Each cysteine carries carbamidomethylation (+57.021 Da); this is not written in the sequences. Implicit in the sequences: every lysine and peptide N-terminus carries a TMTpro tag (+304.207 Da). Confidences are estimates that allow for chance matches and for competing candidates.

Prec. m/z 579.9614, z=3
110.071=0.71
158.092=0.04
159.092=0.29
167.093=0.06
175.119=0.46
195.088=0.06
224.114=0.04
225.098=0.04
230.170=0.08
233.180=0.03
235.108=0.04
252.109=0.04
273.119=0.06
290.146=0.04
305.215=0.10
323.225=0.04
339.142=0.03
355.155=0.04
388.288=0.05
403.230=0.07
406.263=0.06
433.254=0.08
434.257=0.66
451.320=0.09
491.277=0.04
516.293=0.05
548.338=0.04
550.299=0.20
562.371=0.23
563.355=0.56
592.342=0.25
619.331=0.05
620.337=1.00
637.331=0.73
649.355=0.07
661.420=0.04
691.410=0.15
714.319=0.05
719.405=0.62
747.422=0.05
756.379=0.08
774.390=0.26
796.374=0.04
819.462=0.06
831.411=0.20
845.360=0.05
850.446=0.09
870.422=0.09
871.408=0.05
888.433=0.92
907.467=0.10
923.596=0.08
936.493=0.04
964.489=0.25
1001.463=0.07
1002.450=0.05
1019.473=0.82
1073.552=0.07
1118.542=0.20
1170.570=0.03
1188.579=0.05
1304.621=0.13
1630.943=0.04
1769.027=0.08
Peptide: EWVMGGHSFLDR - near certain, 99%
Molecular formula: C72[13C]7H117N19[15N]2O21S; Calculated mass: 1736.8629 Da; From protein: Myotubularin-related protein 12 (Mtmr12, Q5FVM6)
Explained peaks: 110.071 Imm-H | 158.092 y1-NH3 | 159.092 Imm-W | 167.093 internal-GH-CO | 175.119 y1 | 195.088 internal-GH | 225.098 internal-HS | 235.108 internal-SF | 252.109 internal-GGH | 273.119 y2-NH3 | 290.146 y2 | 305.215 whole tag | 339.142 internal-GGHS | 403.230 y3 | 406.263 a1 | 434.257 b1 | 550.299 y4 | 592.342 a2 | 620.337 b2 | 637.331 y5 | 691.410 a3 | 719.405 b3 | 756.379 y6-H2O | 774.390 y6 | 831.411 y7 | 850.446 b4 | 870.422 y8-H2O | 871.408 y8-NH3 | 888.433 y8 | 907.467 b5 | 936.493 a6 | 964.489 b6 | 1001.463 y9-H2O | 1002.450 y9-NH3 | 1019.473 y9 | 1118.542 y10 | 1170.570 b8-H2O | 1188.579 b8 | 1304.621 y11

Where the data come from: The sample is from Rattus norvegicus. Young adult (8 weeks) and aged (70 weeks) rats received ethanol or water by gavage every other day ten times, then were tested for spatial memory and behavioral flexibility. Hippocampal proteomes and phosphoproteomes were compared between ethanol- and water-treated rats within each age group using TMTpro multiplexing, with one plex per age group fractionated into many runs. Conditions of this sample: material: hippocampus; time: young adult (8 weeks old at start); tmt mix: ethanol gavage and water gavage rats; fraction: 6. Cleavage enzyme: trypsin. Analysis was carried out on Q Exactive HF.